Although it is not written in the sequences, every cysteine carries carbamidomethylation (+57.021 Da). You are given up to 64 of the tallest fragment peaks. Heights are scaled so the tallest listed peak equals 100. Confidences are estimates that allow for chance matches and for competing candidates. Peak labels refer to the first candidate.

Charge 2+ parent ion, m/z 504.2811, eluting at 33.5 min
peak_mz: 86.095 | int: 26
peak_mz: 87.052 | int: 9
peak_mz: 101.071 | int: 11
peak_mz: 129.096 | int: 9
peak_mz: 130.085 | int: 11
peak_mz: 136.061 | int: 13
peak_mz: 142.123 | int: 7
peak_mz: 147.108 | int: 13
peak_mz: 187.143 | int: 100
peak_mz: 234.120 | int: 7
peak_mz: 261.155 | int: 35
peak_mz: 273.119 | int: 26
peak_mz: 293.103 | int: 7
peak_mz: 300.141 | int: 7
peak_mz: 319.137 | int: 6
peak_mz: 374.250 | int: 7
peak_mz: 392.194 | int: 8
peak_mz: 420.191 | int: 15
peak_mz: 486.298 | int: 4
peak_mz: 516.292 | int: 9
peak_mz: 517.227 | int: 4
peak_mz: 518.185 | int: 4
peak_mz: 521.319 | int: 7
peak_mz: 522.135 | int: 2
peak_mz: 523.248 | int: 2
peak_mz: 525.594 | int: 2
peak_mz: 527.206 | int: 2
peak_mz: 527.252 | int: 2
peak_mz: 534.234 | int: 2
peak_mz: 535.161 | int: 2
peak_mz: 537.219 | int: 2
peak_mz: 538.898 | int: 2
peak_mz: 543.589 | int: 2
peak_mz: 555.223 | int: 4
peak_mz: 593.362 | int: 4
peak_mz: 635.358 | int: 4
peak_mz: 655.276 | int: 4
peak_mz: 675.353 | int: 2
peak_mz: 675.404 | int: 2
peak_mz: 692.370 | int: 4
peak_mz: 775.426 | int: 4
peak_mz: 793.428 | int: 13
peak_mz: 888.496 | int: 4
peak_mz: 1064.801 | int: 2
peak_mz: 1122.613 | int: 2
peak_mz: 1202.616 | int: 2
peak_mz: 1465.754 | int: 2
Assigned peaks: 147.108: y1 +K | 261.155: y3 +GG | 374.250: y4 +I | 521.319: y5 +F | 635.358: y6 +N | 692.370: y7 +G | 793.428: y8 +T | 130.085: y1-NH3 | 675.353: y7-NH3 | 775.426: y8-H2O | 888.496: y9-H2O | 187.143: a2 | 273.119: internal TGN | 420.191: internal TGNF | 86.095: imm L/I
Top candidate: TITGNFIGGK (prob. 99%)
Modified residues: none; Theoretical neutral mass: 1006.5447 Da; Precursor error: +2.9 ppm; Explained intensity: 65%; Bonds covered: 7 of 9; Observed mass: 1006.548 Da; Stretches of unproven order: T1-I2

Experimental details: Phosphoproteomic-style LC-MS/MS runs of what is probably Klebsiella pneumoniae, with peptides enriched by hydroxy acid-modified metal oxide chromatography (HAMMOC). Runs include enriched samples, a precipitate fraction and a magA-labelled sample set, each in duplicate. Cleaved with trypsin.